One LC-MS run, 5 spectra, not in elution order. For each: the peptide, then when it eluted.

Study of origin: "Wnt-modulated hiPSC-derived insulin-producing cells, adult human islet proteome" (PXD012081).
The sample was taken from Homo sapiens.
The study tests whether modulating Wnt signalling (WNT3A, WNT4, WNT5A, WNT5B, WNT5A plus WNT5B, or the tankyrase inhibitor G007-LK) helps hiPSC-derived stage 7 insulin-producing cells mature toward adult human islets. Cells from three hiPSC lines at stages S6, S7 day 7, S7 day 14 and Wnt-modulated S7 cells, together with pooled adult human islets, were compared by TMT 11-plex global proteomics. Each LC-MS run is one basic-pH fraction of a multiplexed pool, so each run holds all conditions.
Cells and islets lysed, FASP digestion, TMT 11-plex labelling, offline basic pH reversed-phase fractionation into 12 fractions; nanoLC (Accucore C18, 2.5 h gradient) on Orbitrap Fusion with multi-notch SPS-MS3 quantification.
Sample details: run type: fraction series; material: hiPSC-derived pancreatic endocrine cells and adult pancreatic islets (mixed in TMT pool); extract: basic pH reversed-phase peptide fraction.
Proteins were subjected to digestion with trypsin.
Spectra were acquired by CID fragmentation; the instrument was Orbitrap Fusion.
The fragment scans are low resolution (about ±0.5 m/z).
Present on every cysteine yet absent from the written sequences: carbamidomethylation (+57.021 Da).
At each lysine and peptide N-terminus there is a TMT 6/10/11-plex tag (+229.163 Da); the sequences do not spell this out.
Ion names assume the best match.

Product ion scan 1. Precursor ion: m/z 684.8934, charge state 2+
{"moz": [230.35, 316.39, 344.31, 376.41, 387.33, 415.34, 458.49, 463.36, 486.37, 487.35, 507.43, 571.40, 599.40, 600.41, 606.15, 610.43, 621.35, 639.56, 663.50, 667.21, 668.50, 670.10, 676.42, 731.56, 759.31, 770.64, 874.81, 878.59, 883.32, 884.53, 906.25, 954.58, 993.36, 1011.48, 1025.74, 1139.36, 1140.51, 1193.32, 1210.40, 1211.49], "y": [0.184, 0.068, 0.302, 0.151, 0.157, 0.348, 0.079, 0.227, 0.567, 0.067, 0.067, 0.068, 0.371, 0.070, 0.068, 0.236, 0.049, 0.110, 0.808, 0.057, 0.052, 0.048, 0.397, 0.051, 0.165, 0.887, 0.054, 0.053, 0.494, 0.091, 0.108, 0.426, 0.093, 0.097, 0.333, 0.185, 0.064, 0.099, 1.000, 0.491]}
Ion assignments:
m/z 376.41: y1
m/z 463.36: y2
m/z 610.43: y3
m/z 770.64: y4
m/z 883.32: y5
m/z 954.58: y6
m/z 1025.74: y7
m/z 344.31: b1
m/z 415.34: b2
m/z 486.37: b3
m/z 599.40: b4
m/z 759.31: b5
m/z 906.25: b6
m/z 993.36: b7
m/z 316.39: a1
m/z 387.33: a2
m/z 458.49: a3
m/z 571.40: a4
m/z 731.56: a5
m/z 878.59: a6
m/z 487.35: b3+i
m/z 600.41: b4+i
Top hit: NAAICFSK (0.90)
Recorded at 60.3 min

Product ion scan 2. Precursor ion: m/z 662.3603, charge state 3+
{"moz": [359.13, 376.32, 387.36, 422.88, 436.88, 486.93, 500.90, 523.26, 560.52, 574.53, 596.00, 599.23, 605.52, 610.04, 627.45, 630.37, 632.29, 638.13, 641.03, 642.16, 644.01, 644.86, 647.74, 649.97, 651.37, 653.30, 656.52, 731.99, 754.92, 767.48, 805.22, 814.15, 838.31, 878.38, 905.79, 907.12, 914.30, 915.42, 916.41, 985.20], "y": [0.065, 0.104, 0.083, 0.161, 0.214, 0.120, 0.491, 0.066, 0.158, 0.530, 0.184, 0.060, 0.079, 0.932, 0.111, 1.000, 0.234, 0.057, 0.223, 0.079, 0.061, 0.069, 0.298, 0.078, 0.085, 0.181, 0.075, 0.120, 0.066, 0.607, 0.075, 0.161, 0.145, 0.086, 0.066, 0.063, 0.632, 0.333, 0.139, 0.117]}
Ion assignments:
m/z 523.26: y4
m/z 767.48: y6
m/z 838.31: y7
m/z 985.20: y8
m/z 814.15: y12²⁺
m/z 359.13: b1
m/z 387.36: b3²⁺
m/z 436.88: b4²⁺
m/z 500.90: b5²⁺
m/z 574.53: b6²⁺
m/z 610.04: b7²⁺
m/z 731.99: b9²⁺
m/z 905.79: b12²⁺
m/z 653.30: y5-NH3
m/z 656.52: p-H2O³⁺
Top hit: EKGVQFAPFSTCR (0.99)
Recorded at 75.0 min

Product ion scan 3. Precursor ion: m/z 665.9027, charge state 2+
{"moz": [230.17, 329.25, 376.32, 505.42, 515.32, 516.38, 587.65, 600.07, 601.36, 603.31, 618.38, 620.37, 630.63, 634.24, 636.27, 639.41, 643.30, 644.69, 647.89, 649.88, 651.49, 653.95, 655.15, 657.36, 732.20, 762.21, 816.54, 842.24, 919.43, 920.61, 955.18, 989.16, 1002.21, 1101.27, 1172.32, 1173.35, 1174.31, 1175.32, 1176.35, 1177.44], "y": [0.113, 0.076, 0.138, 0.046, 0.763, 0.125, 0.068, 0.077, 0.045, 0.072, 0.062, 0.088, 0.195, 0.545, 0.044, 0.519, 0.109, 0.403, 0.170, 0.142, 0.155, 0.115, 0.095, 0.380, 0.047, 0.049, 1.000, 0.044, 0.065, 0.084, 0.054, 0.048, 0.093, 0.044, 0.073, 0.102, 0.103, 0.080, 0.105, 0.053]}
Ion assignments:
m/z 376.32: y1
m/z 505.42: y2
m/z 618.38: y3
m/z 816.54: y5
m/z 329.25: b1
m/z 515.32: b3
m/z 601.36: y3-NH3
m/z 657.36: p-H2O²⁺
m/z 516.38: b3+i
Top hit: VADPTLEK (0.95)
Recorded at 52.6 min

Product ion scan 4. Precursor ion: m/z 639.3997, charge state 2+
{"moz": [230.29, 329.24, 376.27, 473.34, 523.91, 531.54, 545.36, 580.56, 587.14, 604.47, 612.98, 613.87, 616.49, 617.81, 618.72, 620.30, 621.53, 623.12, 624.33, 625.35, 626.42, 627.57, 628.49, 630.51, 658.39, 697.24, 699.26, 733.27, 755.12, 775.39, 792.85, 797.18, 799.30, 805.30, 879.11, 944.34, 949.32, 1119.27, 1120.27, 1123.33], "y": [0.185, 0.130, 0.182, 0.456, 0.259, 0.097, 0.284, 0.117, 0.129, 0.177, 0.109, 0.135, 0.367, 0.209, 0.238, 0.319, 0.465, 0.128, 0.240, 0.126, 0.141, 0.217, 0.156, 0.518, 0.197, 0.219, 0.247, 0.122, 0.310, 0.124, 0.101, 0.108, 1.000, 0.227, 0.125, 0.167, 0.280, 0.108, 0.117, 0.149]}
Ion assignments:
m/z 376.27: y1
m/z 473.34: y2
m/z 620.30: y3
m/z 733.27: y4
m/z 949.32: y6
m/z 329.24: b1
m/z 545.36: b3
m/z 658.39: b4
m/z 805.30: b5
m/z 630.51: p-H2O²⁺
Top hit: VSEIFPK (0.98)
Recorded at 95.7 min

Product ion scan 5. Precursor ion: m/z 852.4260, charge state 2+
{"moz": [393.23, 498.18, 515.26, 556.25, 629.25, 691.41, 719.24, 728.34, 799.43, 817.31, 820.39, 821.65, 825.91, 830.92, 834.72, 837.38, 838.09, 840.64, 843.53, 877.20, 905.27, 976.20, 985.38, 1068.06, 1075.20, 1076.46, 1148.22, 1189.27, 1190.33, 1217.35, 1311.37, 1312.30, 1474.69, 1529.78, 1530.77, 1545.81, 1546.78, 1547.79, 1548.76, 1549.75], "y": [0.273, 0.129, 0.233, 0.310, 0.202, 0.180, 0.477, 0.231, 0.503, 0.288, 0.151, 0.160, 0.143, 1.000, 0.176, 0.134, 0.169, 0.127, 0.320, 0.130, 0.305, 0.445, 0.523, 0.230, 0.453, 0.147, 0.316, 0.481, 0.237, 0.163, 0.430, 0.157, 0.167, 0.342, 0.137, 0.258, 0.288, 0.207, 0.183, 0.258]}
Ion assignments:
m/z 515.26: y4
m/z 629.25: y5
m/z 728.34: y6
m/z 799.43: y7
m/z 985.38: y8
m/z 1148.22: y9
m/z 1311.37: y10
m/z 393.23: b1
m/z 556.25: b2
m/z 719.24: b3
m/z 905.27: b4
m/z 976.20: b5
m/z 1075.20: b6
m/z 1189.27: b7
m/z 1529.78: b10
m/z 498.18: y4-NH3
m/z 691.41: a3
m/z 877.20: a4
m/z 843.53: p-H2O²⁺
m/z 1190.33: b7+i
m/z 1312.30: y10+i
m/z 1530.77: b10+i
Top hit: YYYWAVNPQDR (0.99)
Recorded at 88.4 min